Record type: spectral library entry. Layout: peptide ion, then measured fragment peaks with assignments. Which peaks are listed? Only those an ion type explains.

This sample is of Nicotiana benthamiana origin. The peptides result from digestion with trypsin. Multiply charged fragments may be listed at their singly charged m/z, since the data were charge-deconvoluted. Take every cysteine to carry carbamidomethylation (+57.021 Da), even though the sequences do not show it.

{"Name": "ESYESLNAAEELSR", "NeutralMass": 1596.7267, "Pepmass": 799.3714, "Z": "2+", "peakList": [[102.055, 9, "a(1)"], [136.076, 62, "immonium Y"], [175.119, 8, "y(1)"], [199.071, 12, "b(2)-H2O"], [217.082, 11, "b(2)"], [262.151, 10, "y(2)"], [265.118, 7, "internal YE-CO"], [293.113, 21, "internal YE"], [362.135, 28, "b(3)-H2O"], [375.235, 9, "y(3)"], [380.145, 18, "b(3)"], [491.177, 7, "b(4)-H2O"], [504.277, 14, "y(4)"], [509.188, 5, "b(4)"], [578.209, 11, "b(5)-H2O"], [633.320, 20, "y(5)"], [704.356, 49, "y(6)"], [775.394, 48, "y(7)"], [872.411, 8, "y(8)-NH3"], [876.372, 6, "b(8)-H2O"], [889.436, 100, "y(8)"], [1002.521, 46, "y(9)"], [1072.527, 8, "y(10)-NH3"], [1089.552, 88, "y(10)"], [1200.587, 6, "y(11)-H2O"], [1201.569, 6, "y(11)-NH3"], [1218.595, 40, "y(11)"], [1381.658, 6, "y(12)"]]}
Confidence: 99%

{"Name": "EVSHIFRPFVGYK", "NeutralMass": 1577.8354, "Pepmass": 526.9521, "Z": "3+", "peakList": [[110.071, 17, "immonium H"], [120.081, 33, "immonium F"], [129.102, 43, "y(1)-H2O"], [130.086, 28, "y(1)-NH3"], [136.076, 80, "immonium Y"], [147.113, 37, "y(1)"], [201.123, 47, "a(2)"], [225.098, 15, "internal SH"], [435.199, 10, "b(4)-H2O"], [1013.557, 30, "y(8)"], [1095.563, 12, "b(9)-H2O"], [1126.640, 43, "y(9)"], [1251.661, 36, "b(11)-H2O"], [1263.698, 32, "y(10)"], [1269.672, 13, "b(11)"], [1350.731, 100, "y(11)"], [1432.741, 9, "b(12)"], [1578.848, 26, "precursor"]]}
Confidence: 99%